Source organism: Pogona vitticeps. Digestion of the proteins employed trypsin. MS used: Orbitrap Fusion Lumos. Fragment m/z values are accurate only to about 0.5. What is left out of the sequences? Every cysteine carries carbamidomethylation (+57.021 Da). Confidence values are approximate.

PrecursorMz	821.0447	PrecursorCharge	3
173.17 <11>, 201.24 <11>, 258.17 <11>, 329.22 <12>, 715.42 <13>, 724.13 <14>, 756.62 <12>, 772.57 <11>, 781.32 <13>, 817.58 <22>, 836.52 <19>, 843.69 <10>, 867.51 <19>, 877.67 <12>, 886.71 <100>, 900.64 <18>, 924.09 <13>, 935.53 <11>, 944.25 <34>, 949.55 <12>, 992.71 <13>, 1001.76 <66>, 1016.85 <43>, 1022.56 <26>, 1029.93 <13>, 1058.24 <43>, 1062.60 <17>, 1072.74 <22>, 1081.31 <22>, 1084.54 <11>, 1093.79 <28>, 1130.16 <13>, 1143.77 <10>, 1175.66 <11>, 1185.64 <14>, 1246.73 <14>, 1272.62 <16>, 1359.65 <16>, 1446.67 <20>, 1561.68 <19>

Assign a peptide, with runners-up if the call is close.
SSTALDDPLDSSSYWSKDLSMR (confidence 99%)

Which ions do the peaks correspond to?
258.17,b3-H2O
329.22,b4-H2O
724.13,y12++
772.57,y13-H2O++
781.32,y13++
836.52,y7
877.67,y15-H2O++
886.71,y15++
944.25,y16++
992.71,y17-H2O++
1001.76,y17++
1022.56,y8
1058.24,y18++
1084.54,b11-H2O or y19-H2O++
1093.79,y19++
1185.64,y9
1272.62,y10
1359.65,y11
1446.67,y12
1561.68,y13